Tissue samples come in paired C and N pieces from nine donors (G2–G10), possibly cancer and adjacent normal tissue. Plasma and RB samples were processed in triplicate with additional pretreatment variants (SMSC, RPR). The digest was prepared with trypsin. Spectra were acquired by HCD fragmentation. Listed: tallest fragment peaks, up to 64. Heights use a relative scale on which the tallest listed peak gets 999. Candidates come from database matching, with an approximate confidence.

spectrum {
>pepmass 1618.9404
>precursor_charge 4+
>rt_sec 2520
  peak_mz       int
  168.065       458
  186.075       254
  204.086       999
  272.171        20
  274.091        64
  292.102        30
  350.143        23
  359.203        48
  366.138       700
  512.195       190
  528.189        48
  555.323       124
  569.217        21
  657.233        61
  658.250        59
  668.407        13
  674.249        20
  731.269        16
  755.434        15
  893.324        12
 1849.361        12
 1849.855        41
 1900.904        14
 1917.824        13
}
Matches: unknown